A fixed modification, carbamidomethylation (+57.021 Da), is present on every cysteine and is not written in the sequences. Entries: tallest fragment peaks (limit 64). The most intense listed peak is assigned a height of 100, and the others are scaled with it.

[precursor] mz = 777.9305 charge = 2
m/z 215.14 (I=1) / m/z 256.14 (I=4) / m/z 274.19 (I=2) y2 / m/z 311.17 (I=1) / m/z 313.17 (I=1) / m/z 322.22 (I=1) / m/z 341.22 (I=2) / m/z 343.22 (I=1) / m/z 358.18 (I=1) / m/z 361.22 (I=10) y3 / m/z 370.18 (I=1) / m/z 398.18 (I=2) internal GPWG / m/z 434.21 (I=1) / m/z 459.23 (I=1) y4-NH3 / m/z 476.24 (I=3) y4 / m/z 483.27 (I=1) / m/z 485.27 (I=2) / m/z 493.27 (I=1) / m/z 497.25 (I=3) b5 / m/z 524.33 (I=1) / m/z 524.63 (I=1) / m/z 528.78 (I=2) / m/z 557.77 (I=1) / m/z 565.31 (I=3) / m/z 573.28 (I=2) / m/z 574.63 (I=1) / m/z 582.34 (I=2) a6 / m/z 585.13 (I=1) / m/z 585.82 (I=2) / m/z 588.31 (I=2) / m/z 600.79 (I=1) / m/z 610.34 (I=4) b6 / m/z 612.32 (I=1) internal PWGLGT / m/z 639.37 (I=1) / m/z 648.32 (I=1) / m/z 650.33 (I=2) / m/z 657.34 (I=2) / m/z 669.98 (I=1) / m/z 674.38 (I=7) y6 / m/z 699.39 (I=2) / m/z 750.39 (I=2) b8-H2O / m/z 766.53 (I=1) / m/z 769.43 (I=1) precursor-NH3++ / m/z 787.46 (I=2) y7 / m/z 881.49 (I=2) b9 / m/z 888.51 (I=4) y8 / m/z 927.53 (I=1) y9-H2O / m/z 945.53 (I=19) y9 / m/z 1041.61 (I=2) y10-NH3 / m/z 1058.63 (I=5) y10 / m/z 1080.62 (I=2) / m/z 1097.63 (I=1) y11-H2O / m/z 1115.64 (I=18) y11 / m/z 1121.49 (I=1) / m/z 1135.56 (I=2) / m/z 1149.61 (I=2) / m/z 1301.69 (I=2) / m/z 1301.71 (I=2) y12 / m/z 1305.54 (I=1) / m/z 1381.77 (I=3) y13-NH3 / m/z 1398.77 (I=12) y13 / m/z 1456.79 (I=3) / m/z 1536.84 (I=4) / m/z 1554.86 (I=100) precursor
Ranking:
1. VGPWGLGTIVVDSVR: 0.99
Monoisotopic mass: 1553.8566 Da | Precursor mass error: -6.5 ppm | Observed mass: 1553.846 Da

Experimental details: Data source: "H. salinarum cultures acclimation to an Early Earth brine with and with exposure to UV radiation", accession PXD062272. Sample organism: Halobacterium salinarum NRC-1. The study tests whether acclimation of Halobacterium salinarum to Early Earth and Mars analogue brines changes cell envelope composition and affects how well envelope proteins survive UV irradiation in brine. Cell envelope extracts from control and brine-acclimated cultures were incubated in a chaotropic brine (E2), with or without UV exposure, and their proteins were profiled by LC-MS/MS. The sample: strain: NRC-1; material: cell envelope extract; extract: cell envelope proteins, tryptic digest. Proteins were proteolysed with trypsin. Spectra were acquired on maXis.